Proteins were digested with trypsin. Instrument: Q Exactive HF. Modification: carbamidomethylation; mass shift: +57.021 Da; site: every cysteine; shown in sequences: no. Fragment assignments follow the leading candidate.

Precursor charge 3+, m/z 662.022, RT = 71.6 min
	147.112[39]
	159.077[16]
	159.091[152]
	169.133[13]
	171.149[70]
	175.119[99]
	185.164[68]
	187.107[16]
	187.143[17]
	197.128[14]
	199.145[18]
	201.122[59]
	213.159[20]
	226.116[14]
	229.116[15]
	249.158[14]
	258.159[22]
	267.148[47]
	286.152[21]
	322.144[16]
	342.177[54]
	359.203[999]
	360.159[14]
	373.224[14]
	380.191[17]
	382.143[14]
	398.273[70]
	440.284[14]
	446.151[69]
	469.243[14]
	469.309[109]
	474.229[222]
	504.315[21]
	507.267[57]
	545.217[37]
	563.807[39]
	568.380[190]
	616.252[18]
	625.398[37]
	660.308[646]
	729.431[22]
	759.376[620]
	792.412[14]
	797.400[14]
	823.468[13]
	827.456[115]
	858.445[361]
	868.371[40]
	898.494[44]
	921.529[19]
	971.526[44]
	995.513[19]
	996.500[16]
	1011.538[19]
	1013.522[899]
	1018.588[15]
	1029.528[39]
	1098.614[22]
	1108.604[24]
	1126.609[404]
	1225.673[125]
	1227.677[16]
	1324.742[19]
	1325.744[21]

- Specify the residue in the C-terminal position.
  Arginine, R.

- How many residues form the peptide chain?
  Length: 19 residues.

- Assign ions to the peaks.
  175.119 = y1 | 359.203 = y3 | 474.229 = y4 | 660.308 = y5 | 759.376 = y6 | 380.191 = y6²⁺ | 858.445 = y7 | 971.526 = y8 | 398.273 = b4 | 469.309 = b5 | 568.380 = b6 | 625.398 = b7 | 827.456 = b9 | 898.494 = b10 | 1013.522 = b11 | 507.267 = b11²⁺ | 1126.609 = b12 | 563.807 = b12²⁺ | 1225.673 = b13 | 1324.742 = b14 | 342.177 = y3-NH3 | 322.144 = y5-NH3²⁺ | 995.513 = b11-H2O | 996.500 = b11-NH3 | 1108.604 = b12-H2O | 1098.614 = a12 | 171.149 = int VV-CO | 185.164 = int VI-CO | 199.145 = int VV | 201.122 = int DI-CO | 213.159 = int VI | 229.116 = int DI | 258.159 = int VW-CO | 286.152 = int VW | 159.091 = W immonium | 1325.744 = b14 13C

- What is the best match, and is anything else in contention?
  * KGVIAVGSDADIVVWDPSR - near certain

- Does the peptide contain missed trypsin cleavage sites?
  Cleavage was missed after K1, for a total of 1.

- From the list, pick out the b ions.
  b4, b5, b6, b7, b9, b10, b11, b12, b13 and b14.

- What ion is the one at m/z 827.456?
  The peak at m/z 827.456 is assigned to b9, which represents the first 9 residues (KGVIAVGSD), charge 1+.

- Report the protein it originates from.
  dihydropyrimidinase (A0A7M7H885), residues 401 to 419; the same sequence is also encoded elsewhere (other genes: 1).